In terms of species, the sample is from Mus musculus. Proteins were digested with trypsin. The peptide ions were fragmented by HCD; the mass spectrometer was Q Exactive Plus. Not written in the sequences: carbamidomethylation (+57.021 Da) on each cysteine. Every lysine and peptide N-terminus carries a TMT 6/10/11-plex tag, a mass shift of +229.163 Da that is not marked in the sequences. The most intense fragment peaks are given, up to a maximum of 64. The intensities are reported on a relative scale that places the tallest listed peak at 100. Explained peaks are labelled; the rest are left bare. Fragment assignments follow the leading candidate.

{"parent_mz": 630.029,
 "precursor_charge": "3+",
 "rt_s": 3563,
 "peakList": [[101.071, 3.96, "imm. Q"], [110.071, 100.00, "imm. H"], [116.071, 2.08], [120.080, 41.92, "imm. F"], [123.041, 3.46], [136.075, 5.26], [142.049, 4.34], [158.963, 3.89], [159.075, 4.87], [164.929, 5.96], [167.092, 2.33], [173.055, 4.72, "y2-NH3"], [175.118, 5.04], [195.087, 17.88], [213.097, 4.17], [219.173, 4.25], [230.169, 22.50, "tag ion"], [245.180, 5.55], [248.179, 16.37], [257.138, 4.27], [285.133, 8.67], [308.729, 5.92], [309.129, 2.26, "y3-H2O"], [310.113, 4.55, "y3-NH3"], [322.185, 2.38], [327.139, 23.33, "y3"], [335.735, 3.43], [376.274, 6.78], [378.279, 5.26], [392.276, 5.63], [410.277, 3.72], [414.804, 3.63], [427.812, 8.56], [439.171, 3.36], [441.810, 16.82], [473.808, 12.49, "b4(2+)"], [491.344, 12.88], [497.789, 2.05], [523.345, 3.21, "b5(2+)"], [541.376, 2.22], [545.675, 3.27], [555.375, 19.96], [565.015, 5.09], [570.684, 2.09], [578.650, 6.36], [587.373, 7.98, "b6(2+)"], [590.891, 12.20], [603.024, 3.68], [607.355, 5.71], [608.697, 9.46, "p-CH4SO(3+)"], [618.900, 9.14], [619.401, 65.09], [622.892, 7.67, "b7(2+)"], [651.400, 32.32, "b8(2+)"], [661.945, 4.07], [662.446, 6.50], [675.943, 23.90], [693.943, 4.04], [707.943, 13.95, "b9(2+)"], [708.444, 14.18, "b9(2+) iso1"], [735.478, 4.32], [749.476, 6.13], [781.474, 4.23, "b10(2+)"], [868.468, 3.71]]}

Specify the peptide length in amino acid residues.
Peptide length = 13 residues.

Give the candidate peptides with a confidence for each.
M[Oxidation]KLVVQAGLFHGN
How sure: very strong, 98%

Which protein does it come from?
Phosphatidylinositol 4,5-bisphosphate 3-kinase catalytic subunit delta isoform (Pik3cd, O35904), residues 339 to 351; the same sequence is also encoded elsewhere (other genes: 1).

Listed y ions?
y3.

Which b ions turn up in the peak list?
b4, b5, b6, b7, b8, b9 and b10.

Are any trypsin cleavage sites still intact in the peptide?
The chain stayed uncut after K2, which makes 1.